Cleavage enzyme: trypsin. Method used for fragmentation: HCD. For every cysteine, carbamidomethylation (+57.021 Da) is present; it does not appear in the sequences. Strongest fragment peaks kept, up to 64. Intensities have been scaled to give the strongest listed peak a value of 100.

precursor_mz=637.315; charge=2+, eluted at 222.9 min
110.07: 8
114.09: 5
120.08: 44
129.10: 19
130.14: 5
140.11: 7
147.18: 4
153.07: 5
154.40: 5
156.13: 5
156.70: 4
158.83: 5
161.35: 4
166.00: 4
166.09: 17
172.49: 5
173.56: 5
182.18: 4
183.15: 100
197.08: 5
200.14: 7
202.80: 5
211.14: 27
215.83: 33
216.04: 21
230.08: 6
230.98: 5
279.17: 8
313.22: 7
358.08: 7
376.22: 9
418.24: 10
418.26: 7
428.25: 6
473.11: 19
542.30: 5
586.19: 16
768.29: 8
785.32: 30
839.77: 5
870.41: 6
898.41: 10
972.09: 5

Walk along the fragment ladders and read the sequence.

Precursor (2+) at m/z 637.315: neutral mass 1272.615 Da.

From the C-terminus, the y series, with water plus one proton (19.018) as its origin:
y1 166.09: +147.07 = F
y2 279.17: +113.08 = L/I
y3 376.22: +97.05 = P
Subtracting the last y ion from MH+: 897.40 = a gap (residues unknown)

b series, read from the N-terminus, starting from a proton (1.007):
b2 200.14: +199.13 = maybe A + K; order not shown
b3 313.22: +113.08 = L/I
b4 428.25: +115.03 = D
b5 542.30: +114.05 = N
b6 785.32: +243.02 = Y(+79.97)
b7 898.41: +113.09 = L/I
What remains between the final b ion and the whole peptide (MH+, less water)? 357.20 = a gap (residues unknown)

Combined: [199.13 Da]LDNY(ph)LPLF. These steps give only the mass of each gap. Any L could be I.

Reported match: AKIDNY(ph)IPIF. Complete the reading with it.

Gap 199.13 -> AK (199.132)
Total: 1272.616 Da calculated, 1272.615 Da from the precursor.

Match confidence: very strong, 99%
Ions assigned:
| m/z | ion |
|---|---|
| 166.09 | y1 |
| 279.17 | y2 |
| 376.22 | y3 |
| 200.14 | b2 |
| 313.22 | b3 |
| 428.25 | b4 |
| 542.30 | b5 |
| 785.32 | b6 |
| 898.41 | b7 |
| 768.29 | b6-NH3 |
| 870.41 | a7 |
| 473.11 | int DNY(ph) |
| 586.19 | int IDNY(ph) |
| 120.08 | immonium F |
| 216.04 | immonium Y(ph) |